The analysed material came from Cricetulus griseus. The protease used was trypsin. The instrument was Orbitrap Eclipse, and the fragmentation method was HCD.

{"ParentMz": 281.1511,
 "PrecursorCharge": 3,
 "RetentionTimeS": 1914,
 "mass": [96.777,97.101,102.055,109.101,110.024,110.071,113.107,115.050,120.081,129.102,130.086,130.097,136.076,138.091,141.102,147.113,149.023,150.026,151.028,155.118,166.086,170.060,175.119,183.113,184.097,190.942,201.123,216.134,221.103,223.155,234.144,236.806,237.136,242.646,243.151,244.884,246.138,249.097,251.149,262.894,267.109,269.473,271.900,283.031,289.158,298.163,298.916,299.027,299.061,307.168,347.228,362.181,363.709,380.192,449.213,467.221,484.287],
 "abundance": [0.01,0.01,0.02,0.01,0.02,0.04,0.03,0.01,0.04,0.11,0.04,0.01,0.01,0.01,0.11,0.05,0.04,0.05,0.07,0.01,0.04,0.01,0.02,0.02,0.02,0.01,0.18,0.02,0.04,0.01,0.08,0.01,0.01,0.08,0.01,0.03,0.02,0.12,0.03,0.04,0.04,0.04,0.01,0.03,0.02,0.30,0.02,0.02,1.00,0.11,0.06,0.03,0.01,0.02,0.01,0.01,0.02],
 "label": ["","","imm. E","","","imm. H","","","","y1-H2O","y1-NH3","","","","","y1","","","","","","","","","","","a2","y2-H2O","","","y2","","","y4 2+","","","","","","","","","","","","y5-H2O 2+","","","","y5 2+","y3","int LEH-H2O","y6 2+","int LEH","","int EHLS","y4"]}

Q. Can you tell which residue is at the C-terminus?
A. K = lysine.

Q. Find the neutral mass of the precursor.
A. M = (m/z − 1.00728) × 3 = 840.431 Da.

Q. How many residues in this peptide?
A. 7 amino acid residues.

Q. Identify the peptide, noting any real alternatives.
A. DLEHLSK (confident, 99%)

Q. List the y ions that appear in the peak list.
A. y1, y2, y3, y4, y5 and y6.